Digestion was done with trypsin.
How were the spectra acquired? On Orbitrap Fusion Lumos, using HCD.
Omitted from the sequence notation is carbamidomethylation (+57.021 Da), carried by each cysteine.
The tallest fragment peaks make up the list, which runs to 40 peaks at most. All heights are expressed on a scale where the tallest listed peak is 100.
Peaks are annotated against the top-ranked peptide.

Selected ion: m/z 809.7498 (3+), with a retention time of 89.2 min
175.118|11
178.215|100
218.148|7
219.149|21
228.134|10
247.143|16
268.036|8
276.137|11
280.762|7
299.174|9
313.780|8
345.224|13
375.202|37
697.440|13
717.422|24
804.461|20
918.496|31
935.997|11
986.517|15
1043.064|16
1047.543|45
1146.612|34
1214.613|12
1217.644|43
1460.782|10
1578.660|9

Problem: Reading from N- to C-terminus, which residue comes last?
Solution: Residue: arginine (R).

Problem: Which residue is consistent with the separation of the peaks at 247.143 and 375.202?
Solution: The gap equals 128.059 and corresponds to glutamine (Q), which has a residue mass of 128.059.

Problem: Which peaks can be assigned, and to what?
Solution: y(1) (175.12) | y(3) (345.22) | y(7) (717.42) | y(8) (804.46) | y(9) (918.50) | y(10) (1047.54) | y(11) (1146.61) | y(12) (1217.64) | b(2) (247.14) | b(3) (375.20) | a(2) (219.15) | internal QV (228.13)

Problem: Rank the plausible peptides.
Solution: VFQVEYAMK(+114.04)AVENSSTAIGIR
Reliability: 0.99
Not ruled out: nothing close

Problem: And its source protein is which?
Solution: Proteasome subunit alpha type-3 (PSMA3, P25788), residues 21 to 41.

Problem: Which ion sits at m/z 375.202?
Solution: m/z 375.202, ion b(3), the first 3 residues (VFQ), charge 1+.

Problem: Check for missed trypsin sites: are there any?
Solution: Zero missed sites.